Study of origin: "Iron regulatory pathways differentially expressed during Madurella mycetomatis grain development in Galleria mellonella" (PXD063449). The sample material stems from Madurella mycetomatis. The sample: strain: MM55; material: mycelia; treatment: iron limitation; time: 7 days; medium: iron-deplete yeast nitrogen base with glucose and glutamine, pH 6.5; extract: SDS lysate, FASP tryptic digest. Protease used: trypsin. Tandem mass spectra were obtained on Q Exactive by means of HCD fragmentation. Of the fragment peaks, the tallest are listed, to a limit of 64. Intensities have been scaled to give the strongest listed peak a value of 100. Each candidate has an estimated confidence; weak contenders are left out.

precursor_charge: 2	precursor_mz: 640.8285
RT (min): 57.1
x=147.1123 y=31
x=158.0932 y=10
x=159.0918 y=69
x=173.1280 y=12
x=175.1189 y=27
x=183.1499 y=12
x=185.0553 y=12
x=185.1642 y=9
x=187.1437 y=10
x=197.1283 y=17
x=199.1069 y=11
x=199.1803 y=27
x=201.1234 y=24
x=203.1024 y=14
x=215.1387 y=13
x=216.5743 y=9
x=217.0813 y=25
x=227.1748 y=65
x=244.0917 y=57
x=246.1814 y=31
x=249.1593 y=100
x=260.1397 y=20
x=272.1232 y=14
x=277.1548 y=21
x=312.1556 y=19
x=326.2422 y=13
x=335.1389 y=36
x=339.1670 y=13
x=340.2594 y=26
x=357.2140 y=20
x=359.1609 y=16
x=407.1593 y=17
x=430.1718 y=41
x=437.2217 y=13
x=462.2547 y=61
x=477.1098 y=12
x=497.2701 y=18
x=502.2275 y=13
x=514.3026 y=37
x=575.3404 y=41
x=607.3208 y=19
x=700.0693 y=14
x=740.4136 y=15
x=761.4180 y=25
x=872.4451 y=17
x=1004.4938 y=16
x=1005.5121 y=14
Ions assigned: y1+ +K at 147.1123, y2+ +V at 246.1814, y4+ +SE at 462.2547, y5+ +L at 575.3404, y6+ +W at 761.4180, y8+ +DQ at 1004.4938, b2+ +LY at 277.1548, y3-H2O+ at 357.2140, y7-NH3+ at 872.4451, b4-H2O+ at 502.2275, a2+ at 249.1593, internal DQW at 430.1718, immonium W at 159.0918
Likeliest peptide: LYDQWLSEVK [99%]
Chemical formula: C60H89N13O18; Theoretical neutral mass: 1279.6449 Da; Cleavages seen: 6 of 9; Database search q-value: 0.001; Protein match: Aspartate aminotransferase (MMYC01_201510, A0A175WEB7); Organism: Madurella mycetomatis; Neutral mass: 1279.642 Da; Peptide ends: one end was not made by the enzyme; Residues the ladder does not order: L1-Y2, D3-Q4, S7-E8